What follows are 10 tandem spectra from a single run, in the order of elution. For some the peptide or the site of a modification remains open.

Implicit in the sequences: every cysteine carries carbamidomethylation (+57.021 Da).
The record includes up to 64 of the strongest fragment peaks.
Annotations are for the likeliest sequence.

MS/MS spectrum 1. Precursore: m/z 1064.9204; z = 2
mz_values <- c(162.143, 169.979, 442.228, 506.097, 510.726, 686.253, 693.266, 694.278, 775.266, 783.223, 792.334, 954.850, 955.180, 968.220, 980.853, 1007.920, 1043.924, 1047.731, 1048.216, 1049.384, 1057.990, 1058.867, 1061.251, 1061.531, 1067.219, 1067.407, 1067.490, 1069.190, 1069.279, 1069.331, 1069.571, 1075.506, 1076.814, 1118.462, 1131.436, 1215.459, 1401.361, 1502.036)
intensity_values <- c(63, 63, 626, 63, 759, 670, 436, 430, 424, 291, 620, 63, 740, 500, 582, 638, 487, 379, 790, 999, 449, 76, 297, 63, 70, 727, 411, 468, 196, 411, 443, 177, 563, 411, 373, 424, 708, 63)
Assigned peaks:
y5 693.27
y6 +V 792.33
y8 +YY 1118.46
b6 686.25
Interpretation: DVSCSHSHTYYVCGWDR - 0.90
Intensity explained: 13%
Bonds covered: 4 of 16

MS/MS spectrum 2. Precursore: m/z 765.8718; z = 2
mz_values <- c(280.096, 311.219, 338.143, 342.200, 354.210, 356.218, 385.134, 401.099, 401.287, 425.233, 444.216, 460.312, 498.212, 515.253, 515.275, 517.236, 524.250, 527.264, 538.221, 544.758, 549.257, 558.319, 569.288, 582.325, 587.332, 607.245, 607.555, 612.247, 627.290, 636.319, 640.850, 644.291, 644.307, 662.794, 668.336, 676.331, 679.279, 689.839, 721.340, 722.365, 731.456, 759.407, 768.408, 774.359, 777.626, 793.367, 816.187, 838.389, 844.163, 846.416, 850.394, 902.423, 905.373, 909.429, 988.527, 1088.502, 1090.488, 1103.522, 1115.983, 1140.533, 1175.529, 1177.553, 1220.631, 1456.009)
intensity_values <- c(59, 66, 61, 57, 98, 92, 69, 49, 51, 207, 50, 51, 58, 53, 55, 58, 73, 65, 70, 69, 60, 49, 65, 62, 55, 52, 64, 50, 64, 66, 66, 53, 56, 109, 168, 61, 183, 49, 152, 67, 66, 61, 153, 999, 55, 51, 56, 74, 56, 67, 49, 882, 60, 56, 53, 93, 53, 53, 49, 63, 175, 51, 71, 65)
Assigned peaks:
y5 549.26
y8 +PGA 774.36
y10 +GA 902.42
y11 +W 1088.50
y11^2+ 544.76
y12 +S 1175.53
b3 +ELI 356.22
b4-H2O 425.23
b6-H2O 668.34
Interpretation: ELISWGAPGAADSTR - 0.90
Intensity explained: 43%
Bonds covered: 5 of 14

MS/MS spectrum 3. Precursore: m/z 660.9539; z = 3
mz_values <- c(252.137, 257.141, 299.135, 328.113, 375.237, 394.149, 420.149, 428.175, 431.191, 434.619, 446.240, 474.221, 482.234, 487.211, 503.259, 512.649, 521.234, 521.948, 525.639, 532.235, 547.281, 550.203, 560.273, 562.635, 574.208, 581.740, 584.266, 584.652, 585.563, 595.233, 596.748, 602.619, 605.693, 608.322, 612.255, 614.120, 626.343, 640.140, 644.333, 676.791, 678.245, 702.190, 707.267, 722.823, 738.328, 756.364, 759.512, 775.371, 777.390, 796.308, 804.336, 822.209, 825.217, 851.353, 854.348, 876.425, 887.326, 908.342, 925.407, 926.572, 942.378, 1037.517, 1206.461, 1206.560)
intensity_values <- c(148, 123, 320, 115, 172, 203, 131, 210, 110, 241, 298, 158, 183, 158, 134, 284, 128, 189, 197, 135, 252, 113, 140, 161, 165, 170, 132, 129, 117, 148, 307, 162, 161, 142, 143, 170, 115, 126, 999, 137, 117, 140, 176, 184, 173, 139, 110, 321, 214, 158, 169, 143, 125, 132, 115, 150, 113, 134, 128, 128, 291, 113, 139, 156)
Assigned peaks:
y4 446.24
y5 +T 547.28
y6 +P 644.33
y7 +M 775.37
y8 +T 876.43
b5 612.26
b8 +TDN 942.38
b10 +YT 1206.46
y12-NH3^2+ 676.79
internal-TMPT 431.19
Interpretation: VGYYETDNYTMPTPAMK - 0.90
Intensity explained: 25%
Bonds covered: 7 of 16

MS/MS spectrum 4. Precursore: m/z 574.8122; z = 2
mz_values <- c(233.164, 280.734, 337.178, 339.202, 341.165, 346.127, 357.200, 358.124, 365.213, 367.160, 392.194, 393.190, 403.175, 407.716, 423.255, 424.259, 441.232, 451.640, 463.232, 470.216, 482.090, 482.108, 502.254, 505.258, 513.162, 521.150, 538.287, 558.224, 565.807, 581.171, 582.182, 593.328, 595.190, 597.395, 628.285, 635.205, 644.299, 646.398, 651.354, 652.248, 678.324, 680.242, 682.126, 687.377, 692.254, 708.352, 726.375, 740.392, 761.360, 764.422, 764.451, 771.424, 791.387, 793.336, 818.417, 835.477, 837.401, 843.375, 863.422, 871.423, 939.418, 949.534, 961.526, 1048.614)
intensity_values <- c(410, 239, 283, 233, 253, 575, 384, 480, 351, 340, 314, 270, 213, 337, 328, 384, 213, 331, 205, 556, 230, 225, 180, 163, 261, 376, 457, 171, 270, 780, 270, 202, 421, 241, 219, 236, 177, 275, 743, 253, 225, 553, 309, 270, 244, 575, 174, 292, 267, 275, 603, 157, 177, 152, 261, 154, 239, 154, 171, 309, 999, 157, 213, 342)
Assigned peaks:
y3 +YLK 423.26
y4 +D 538.29
y6 +II 764.45
y7 +A 835.48
y8 +N 949.53
b7 726.38
b6-H2O 593.33
b7-H2O 708.35
b8-H2O 871.42
parent-H2O^2+ 565.81
Interpretation: QANAIIDYLK - 0.90
Intensity explained: 16%
Bonds covered: 5 of 9

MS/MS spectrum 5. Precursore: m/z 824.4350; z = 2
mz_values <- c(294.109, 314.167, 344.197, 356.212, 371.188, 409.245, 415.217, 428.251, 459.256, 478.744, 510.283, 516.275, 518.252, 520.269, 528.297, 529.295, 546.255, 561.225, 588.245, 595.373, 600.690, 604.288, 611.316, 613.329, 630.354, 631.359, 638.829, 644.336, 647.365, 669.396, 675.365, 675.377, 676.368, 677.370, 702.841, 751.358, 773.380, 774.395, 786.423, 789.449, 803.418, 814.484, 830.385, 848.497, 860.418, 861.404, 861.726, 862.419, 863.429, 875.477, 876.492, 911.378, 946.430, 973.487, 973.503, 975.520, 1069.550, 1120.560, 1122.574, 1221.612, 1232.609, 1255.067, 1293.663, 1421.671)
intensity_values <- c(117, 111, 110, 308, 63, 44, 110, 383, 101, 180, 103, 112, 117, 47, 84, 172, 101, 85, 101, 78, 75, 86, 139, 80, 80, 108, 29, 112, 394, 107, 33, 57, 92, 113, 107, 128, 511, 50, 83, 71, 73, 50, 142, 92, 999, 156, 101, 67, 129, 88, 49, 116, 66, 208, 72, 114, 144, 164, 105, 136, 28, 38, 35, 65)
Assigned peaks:
y4 459.26
y7 +NEA 773.38
y8 +S 860.42
y9 +L 973.50
y10 +F 1120.56
y11 +T 1221.61
y11^2+ 611.32
y13 +EA 1421.67
b3 +LLE 356.21
b5 +AT 528.30
b6 +F 675.38
b8 +LS 875.48
y9-NH3^2+ 478.74
y13-NH3^2+ 702.84
b4-H2O 409.25
b5-H2O 510.28
internal-LEA 314.17
internal-LEAT 415.22
Interpretation: LLEATFLSNEAANVR - 0.90
Intensity explained: 41%
Bonds covered: 8 of 14

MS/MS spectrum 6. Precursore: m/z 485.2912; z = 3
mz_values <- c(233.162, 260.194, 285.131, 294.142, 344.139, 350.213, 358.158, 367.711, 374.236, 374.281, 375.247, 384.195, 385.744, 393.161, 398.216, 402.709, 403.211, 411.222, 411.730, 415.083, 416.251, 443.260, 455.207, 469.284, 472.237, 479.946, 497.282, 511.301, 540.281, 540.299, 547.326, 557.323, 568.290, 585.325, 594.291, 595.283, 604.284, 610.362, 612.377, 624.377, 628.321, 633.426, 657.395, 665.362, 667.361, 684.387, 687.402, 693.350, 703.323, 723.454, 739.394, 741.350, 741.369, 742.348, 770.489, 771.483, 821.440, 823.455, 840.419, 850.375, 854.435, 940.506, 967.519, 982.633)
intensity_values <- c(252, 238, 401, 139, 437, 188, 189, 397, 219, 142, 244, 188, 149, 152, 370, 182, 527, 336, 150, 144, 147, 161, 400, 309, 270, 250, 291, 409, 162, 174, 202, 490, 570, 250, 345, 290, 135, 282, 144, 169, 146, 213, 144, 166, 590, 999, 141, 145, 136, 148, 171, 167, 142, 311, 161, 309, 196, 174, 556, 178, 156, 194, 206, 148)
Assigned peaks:
y2 +LK 260.19
y5 +FLL 633.43
y6 +H 770.49
y6^2+ 385.74
y8 +LV 982.63
b4 472.24
b5 +L 585.33
b6 +V 684.39
b7 +H 821.44
b7^2+ 411.22
y9-H2O^2+ 547.33
b4-NH3 455.21
b5-NH3 568.29
b6-NH3 667.36
b7-NH3^2+ 402.71
a5 557.32
internal-VDE 344.14
internal-LVH 350.21
internal-DEL 358.16
internal-HFL 398.22
internal-LVHF 497.28
internal-HFLL 511.30
Interpretation: KVDELVHFLLLK - 0.90
Intensity explained: 44%
Bonds covered: 5 of 11

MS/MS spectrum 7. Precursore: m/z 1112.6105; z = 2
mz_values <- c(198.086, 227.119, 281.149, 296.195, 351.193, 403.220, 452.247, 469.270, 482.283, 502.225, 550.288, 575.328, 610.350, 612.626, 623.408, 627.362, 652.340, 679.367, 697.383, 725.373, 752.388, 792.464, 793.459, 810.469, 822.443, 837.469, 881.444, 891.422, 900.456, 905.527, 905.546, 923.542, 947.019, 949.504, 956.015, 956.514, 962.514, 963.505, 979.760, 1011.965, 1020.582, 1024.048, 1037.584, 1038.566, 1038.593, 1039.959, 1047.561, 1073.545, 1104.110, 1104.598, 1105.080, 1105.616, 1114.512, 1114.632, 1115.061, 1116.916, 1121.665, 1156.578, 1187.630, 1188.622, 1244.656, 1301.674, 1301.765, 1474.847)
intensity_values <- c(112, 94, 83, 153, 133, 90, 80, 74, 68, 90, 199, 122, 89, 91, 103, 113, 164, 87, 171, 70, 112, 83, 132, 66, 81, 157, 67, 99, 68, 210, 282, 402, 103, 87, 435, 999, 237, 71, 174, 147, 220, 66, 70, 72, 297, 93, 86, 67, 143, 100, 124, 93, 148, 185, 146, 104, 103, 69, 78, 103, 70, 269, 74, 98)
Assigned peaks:
y3 +QQK 403.22
y4 +F 550.29
y6 +TT 752.39
y8 +PI 962.51
y10 +PQ 1187.63
y11 +N 1301.67
y17^2+ 956.02
b7 697.38
b8 +L 810.47
b9 +I 923.54
b10 +N 1037.58
y9-NH3 1073.55
y17-H2O^2+ 947.02
y19-NH3^2+ 1047.56
b3-H2O 296.20
b7-H2O 679.37
b8-H2O 792.46
b8-NH3 793.46
b9-H2O 905.55
b10-NH3 1020.58
parent-NH3^2+ 1104.11
internal-PANTLI 610.35
Interpretation: ISIPANTLINPQPITTFQQK - 0.90
Intensity explained: 39%
Bonds covered: 9 of 19

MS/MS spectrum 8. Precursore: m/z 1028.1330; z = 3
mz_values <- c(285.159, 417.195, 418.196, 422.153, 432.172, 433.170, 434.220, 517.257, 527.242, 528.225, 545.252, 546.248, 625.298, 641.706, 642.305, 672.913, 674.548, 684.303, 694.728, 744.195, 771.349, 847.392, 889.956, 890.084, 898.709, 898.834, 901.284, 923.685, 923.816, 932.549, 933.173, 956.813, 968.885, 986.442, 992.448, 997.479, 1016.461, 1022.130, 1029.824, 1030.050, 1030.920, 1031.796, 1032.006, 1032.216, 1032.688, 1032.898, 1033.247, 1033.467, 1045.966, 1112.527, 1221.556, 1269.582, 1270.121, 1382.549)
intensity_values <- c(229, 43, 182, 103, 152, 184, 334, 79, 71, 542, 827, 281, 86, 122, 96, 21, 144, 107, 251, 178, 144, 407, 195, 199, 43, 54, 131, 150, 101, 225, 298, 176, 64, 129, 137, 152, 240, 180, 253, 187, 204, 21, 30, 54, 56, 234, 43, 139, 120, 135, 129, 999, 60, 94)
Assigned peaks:
y3 +ENR 418.20
y5 +EH 684.30
y22^2+ 1269.58
b4 417.20
b5 +Q 545.25
b6 +P 642.31
b7 +E 771.35
b10 +EVL 1112.53
y18-H2O^2+ 1033.47
b5-H2O 527.24
b5-NH3 528.23
a5 517.26
parent-H2O^3+ 1022.13
internal-STDQ 432.17
Interpretation: LSTDQPEEVLVNVVGALGECCQEHENR - 0.90
Intensity explained: 38%
Bonds covered: 7 of 26

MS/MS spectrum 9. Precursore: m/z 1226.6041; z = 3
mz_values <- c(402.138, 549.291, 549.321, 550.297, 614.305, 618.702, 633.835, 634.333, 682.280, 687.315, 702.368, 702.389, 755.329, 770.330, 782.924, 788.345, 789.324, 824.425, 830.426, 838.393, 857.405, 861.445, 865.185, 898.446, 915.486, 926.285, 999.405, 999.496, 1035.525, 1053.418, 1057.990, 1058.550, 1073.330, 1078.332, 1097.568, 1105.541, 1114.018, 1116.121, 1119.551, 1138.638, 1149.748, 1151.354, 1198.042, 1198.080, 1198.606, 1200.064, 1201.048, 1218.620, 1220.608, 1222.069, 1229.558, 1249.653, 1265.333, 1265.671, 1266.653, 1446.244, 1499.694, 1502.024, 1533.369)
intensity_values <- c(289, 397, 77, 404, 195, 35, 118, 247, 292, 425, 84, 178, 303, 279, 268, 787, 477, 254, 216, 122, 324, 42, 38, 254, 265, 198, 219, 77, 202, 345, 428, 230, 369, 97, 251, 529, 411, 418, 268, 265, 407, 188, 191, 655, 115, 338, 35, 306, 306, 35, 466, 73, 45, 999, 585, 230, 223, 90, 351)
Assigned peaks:
y6 702.37
y7 +Q 830.43
y10 +PAV 1097.57
y10^2+ 549.29
y12 +PA 1265.67
y15^2+ +LSV 782.92
b9 788.35
b9-H2O 770.33
parent-H2O^3+ 1220.61
Interpretation: GDTPASSTAPTEAAQIISAAGDTLSVPAPAVQPEESLK - 0.60

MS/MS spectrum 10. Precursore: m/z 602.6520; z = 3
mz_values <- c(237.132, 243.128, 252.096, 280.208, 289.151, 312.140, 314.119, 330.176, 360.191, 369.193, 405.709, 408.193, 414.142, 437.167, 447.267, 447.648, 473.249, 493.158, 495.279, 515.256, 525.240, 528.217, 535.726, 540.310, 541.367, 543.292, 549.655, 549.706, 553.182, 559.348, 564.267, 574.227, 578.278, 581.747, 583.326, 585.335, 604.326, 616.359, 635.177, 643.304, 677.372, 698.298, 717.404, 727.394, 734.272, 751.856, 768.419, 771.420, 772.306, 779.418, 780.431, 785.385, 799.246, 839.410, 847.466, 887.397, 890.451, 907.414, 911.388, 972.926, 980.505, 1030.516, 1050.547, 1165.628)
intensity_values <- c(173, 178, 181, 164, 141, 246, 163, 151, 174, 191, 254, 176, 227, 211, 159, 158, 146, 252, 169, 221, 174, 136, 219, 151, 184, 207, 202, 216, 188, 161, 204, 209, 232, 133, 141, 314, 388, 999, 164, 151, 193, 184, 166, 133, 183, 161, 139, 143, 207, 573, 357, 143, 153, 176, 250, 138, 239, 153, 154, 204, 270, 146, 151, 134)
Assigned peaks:
y5 559.35
y6 +G 616.36
y7 +Y 779.42
y10 +AAE 1050.55
b5 515.26
b6 +Q 643.30
y8-H2O 890.45
b3-NH3 252.10
Interpretation: GNPVFQLAAEYGLLGEK - 0.90
Intensity explained: 20%
Bonds covered: 6 of 16

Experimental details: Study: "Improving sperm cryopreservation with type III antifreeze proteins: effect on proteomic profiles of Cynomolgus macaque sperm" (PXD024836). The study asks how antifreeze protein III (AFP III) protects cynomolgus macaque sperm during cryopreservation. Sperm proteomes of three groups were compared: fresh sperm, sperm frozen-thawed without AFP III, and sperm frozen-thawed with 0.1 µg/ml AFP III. The sample: organism: Macaca fascicularis; material: sperm. Protein cleavage by trypsin. Acquired on timsTOF Pro.